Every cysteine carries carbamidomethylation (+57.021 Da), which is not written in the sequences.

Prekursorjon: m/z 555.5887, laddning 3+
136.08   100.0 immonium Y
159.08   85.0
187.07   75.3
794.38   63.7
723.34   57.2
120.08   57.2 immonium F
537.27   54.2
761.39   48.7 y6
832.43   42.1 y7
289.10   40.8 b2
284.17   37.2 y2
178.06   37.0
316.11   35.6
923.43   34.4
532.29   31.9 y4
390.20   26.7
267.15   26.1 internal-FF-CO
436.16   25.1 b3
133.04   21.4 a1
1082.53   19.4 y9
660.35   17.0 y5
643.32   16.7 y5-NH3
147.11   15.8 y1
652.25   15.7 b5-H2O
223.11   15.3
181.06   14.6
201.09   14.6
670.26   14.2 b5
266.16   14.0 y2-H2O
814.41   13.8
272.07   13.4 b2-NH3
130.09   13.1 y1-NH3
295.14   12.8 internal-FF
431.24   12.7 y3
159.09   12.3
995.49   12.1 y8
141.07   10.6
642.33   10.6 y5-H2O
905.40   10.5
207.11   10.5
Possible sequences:
1) CQFFSYATQTFHK | 0.99
Formula: C77H105N19O21S
Monoisotopic mass: 1663.7453 Da
Error: -0.6 ppm
Explained intensity: 52%
Backbone bonds with an ion: 11 of 12
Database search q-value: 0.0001
Protein's organism: Homo sapiens

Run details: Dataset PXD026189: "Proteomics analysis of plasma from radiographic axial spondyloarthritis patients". Organism: Homo sapiens. The sample: material: depleted plasma; treatment: adalimumab; clinical group: axial spondyloarthritis, non-responder. Peptides were produced with trypsin as the protease. Mass spectrometer used: Q Exactive HF.